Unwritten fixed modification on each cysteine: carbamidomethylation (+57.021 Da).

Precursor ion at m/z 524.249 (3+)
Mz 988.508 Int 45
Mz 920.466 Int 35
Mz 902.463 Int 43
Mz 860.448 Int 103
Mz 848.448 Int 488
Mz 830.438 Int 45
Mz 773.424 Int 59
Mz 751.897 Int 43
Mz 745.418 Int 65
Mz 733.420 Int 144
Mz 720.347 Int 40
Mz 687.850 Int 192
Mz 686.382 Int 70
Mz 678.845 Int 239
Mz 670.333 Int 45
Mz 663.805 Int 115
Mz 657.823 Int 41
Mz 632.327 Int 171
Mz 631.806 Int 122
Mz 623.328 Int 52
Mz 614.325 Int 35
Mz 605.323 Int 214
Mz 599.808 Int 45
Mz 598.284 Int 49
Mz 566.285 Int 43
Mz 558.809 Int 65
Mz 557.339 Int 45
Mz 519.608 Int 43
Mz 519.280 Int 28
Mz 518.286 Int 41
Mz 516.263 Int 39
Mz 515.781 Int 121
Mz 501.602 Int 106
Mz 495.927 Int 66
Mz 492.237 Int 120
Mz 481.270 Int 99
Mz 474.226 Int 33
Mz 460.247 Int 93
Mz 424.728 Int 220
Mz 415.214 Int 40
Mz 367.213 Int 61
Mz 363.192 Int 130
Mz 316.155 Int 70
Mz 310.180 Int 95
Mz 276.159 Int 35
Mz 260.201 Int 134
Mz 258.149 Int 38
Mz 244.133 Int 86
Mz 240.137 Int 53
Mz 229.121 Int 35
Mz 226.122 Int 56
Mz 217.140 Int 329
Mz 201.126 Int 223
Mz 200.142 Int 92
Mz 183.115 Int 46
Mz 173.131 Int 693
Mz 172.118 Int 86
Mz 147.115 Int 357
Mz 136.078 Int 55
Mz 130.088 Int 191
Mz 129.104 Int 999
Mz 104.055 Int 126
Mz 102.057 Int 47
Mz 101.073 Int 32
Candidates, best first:
  MLMM[Oxidation]QM[Oxidation]GQKPSEK 0.95
  MLM[Oxidation]MQM[Oxidation]GQKPSEK 0.05
The fragments leave the site open.
Elemental formula: C63H111N17O21S4 | Theoretical neutral mass: 1569.7023 Da | Matched intensity: 37% | Bonds covered: 9 of 12 | Measured neutral mass: 1569.725 Da
Identified fragments under the best match: 147.115: y1 | 276.159: y2 | 363.192: y3 | 460.247: y4 | 773.424: y7 | 920.466: y8 | 598.284: y10++ | 663.805: y11++ | 720.347: y12++ | 129.104: y1-H2O | 130.088: y1-NH3 | 258.149: y2-H2O | 566.285: y10-CH4SO++ | 631.806: y11-CH4SO++ | 217.140: a2 | 101.073: Q immonium | 102.057: E immonium | 104.055: M immonium

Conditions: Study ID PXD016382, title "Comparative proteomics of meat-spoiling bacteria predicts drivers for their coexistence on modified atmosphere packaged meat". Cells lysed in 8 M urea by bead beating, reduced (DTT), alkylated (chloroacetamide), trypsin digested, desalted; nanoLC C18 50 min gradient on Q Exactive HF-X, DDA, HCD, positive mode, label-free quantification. Sample details: material: bacterial cells; medium: meat simulation medium; time: exponential growth phase. Proteins were subjected to digestion with trypsin. Instrument: Q Exactive HF-X; fragmentation: HCD.